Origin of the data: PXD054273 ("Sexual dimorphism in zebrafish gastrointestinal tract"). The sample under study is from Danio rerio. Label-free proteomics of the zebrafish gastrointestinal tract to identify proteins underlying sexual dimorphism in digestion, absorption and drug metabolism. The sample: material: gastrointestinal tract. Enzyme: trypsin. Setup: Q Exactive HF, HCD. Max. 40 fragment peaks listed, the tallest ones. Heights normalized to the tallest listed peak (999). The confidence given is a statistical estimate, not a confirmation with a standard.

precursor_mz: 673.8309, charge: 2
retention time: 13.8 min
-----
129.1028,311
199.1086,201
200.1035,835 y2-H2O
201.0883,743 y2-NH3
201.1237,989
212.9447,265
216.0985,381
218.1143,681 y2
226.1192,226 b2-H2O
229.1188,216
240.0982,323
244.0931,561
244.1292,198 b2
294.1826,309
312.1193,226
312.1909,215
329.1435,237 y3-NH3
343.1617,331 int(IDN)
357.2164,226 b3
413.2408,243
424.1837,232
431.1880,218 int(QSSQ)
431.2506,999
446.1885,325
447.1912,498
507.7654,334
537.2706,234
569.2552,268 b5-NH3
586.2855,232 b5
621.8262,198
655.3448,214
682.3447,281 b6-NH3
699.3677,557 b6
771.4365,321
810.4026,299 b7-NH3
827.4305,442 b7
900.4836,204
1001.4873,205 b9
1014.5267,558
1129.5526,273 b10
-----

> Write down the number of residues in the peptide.
Residue count: 12.

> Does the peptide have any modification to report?
None to report.

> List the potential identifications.
DKIDNIQSSQQA (confidence 99%)

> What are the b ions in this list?
b2, b3, b5, b6, b7, b9 and b10.

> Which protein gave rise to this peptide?
Myxovirus (Influenza virus) resistance G isoform X1 (mxg, A0A8M3APM4), residues 497 to 508.